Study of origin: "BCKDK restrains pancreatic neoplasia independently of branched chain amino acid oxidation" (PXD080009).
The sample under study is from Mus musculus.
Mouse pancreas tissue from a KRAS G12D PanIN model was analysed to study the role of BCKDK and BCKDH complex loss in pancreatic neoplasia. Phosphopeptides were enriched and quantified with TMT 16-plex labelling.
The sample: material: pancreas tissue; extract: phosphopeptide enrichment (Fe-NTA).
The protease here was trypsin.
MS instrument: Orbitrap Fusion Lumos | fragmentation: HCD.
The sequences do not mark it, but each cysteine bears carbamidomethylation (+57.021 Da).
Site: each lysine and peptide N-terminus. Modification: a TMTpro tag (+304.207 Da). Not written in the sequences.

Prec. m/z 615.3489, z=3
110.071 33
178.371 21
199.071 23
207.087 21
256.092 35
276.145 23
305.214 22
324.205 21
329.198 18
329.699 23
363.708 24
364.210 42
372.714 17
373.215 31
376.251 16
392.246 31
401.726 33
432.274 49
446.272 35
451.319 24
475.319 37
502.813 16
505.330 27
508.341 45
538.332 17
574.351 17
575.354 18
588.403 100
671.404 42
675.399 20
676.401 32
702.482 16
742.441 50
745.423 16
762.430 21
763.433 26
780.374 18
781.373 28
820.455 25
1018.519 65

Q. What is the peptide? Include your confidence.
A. AVIPS(ph)HLAYGK 99%

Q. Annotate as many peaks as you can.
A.
ion	m/z
imm(H)	110.071
whole tag	305.214
b1	376.251
b6-H3PO4²⁺	446.272
y1	451.319
b2	475.319
b7-H3PO4²⁺	502.813
y2	508.341
b8-H3PO4²⁺	538.332
b3	588.403
y3	671.404
y4	742.441